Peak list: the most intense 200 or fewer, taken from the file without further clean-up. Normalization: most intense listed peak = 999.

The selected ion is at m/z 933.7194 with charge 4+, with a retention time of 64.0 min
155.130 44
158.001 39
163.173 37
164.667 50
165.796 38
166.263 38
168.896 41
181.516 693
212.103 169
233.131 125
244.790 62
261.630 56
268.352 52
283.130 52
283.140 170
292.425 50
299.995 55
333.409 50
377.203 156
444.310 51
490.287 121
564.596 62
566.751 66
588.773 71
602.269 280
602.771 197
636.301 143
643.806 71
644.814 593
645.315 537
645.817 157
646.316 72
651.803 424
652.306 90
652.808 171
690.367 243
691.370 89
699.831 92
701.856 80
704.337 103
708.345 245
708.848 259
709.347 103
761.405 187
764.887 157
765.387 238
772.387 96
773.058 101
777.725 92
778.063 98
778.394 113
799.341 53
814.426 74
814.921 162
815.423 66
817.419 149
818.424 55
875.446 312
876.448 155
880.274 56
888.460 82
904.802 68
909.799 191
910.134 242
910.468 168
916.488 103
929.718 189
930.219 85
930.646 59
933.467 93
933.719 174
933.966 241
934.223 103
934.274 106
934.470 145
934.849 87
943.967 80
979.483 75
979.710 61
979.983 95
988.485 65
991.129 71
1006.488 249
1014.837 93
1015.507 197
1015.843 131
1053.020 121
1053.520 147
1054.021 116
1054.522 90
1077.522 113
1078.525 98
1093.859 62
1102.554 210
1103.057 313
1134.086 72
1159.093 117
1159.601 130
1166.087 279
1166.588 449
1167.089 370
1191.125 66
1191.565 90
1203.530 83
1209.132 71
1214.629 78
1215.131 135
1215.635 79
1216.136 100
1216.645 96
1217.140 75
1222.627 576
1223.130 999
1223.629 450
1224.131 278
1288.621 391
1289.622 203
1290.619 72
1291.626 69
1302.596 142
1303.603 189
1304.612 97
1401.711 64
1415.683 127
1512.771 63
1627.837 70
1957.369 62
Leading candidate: M[+15.9949]LNEDELRDAVLLVFANKQDLPNAMNAAEITEK 99%
Molecular formula: C160H263N43O55S2
Calculated mass: 3730.8546 Da
Error: -1.6 ppm
Protein's organism: Chlamydomonas reinhardtii
Precursor neutral mass: 3730.848 Da
Peak identities: int PN at 212.103, a2 at 233.131, int PNA at 283.140, y3 at 377.203, y4 at 490.287, b9++ at 566.751, b10++ at 602.269, b10++ isotope at 602.771, y12-NH3++ at 636.301, y12++ at 644.814, y12++ isotope at 645.315, y12++ 2nd isotope at 645.817, y12++ 3rd isotope at 646.316, b11++ at 651.803, b11++ isotope at 652.306, y6 at 690.367, y6 isotope at 691.370, b12-NH3++ at 699.831, b12++ at 708.345, b12++ isotope at 708.848, b12++ 2nd isotope at 709.347, y7 at 761.405, b13++ at 764.887, b13++ isotope at 765.387, b20+++ at 777.725, b20+++ isotope at 778.063, b20+++ 2nd isotope at 778.394, b14++ at 814.426, y8 at 875.446, y8 isotope at 876.448, p++++ at 933.719, p++++ isotope at 933.966, p++++ 2nd isotope at 934.223, p++++ 3rd isotope at 934.470, y17++ at 943.967, y18++ at 979.483, y18++ isotope at 979.983, y9-H2O at 988.485, y9 at 1006.488, b27+++ at 1014.837, y19++ at 1053.020, y19++ isotope at 1053.520, y19++ 2nd isotope at 1054.021, y19++ 3rd isotope at 1054.522, y10 at 1077.522, y10 isotope at 1078.525, y20++ at 1102.554, y20++ isotope at 1103.057, y21++ at 1159.093, y21++ isotope at 1159.601, b20++ at 1166.087, b20++ isotope at 1166.588, b20++ 2nd isotope at 1167.089, y11 at 1191.565, b10 at 1203.530, b21++ at 1222.627, b21++ isotope at 1223.130, b21++ 2nd isotope at 1223.629, b21++ 3rd isotope at 1224.131, y12 at 1288.621, y12 isotope at 1289.622, y12 2nd isotope at 1290.619, y12 3rd isotope at 1291.626, b11 at 1302.596, b11 isotope at 1303.603, b11 2nd isotope at 1304.612, y13 at 1401.711, b12 at 1415.683, b14 at 1627.837

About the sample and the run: Derived from Chlamydomonas reinhardtii. Experimental condition: strain: CC-4422 (dhc1b-3, mt+); genotype: dhc1b-3 temperature-sensitive dynein-2 heavy chain mutant; material: cilia; treatment: 34 °C for 10 hours, in situ DSSO cross-linking; medium: Tris-acetate-phosphate (TAP); extract: DSSO cross-linked peptides, size exclusion chromatography fraction; fraction: SEC B2. Proteolysis: trypsin. MS instrument: Orbitrap Eclipse.